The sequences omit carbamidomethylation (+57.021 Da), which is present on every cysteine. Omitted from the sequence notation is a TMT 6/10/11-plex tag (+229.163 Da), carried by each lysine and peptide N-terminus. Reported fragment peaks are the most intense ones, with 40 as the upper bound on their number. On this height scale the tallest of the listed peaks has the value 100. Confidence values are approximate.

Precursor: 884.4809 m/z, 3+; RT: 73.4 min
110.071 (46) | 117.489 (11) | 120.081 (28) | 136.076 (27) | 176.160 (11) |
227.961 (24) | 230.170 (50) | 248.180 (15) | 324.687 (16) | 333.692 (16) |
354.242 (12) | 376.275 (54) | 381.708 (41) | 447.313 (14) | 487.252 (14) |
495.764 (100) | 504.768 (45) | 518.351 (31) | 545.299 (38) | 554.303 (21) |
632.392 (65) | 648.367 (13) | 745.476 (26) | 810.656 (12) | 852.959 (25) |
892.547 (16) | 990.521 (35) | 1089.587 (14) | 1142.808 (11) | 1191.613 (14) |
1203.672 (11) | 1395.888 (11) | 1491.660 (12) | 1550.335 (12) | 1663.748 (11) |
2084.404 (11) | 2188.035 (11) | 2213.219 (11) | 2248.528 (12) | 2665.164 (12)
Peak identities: none
ID: unknown
Measured neutral mass: 2650.421 Da

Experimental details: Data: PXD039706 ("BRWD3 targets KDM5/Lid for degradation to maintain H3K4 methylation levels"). Organism of origin: Drosophila melanogaster. Recorded for this sample: material: embryos; time: 18-24 h after egg laying; extract: anti-HA immunoprecipitation; mixed conditions: BRWD3-HA IP and Oregon-R control IP, 3 replicates each. The digest was prepared with trypsin. Spectra were recorded on Orbitrap Fusion using HCD fragmentation.